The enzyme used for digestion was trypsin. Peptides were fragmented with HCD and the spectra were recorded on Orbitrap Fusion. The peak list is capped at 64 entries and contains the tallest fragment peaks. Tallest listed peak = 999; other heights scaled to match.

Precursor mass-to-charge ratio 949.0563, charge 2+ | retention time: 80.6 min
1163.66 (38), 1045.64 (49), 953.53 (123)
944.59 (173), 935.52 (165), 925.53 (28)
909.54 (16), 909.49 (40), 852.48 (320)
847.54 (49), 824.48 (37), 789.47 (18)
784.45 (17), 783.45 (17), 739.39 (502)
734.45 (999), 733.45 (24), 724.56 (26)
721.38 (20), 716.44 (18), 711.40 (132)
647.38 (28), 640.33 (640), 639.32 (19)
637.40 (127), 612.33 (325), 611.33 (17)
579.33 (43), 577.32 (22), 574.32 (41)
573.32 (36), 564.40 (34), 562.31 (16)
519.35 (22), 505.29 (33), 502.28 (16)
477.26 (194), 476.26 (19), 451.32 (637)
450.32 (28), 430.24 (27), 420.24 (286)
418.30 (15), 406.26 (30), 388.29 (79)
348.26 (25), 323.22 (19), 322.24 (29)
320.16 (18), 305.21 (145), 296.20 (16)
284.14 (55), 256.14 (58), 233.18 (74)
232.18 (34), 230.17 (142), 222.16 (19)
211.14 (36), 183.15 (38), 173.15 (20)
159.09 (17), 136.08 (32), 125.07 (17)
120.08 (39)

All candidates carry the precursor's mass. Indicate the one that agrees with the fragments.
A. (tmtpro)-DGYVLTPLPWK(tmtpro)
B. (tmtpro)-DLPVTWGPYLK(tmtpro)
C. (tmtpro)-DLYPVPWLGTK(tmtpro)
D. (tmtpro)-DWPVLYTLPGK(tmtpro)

Answer: A

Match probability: 99%
Annotated peaks: 136.08 -> imm(Y), 159.09 -> imm(W), 183.15 -> internal PL-28, 211.14 -> internal PL, 256.14 -> internal PW-28, 284.14 -> internal PW, 305.21 -> cleaved tag, 320.16 -> internal GYV, 420.24 -> b1, 451.32 -> y1, 477.26 -> b2, 612.33 -> a3, 637.40 -> y2, 640.33 -> b3, 711.40 -> a4, 716.44 -> y3-18, 721.38 -> b4-18, 734.45 -> y3, 739.39 -> b4, 824.48 -> a5, 847.54 -> y4, 852.48 -> b5, 925.53 -> a6, 935.52 -> b6-18, 944.59 -> y5, 953.53 -> b6, 1045.64 -> y6, 1163.66 -> b8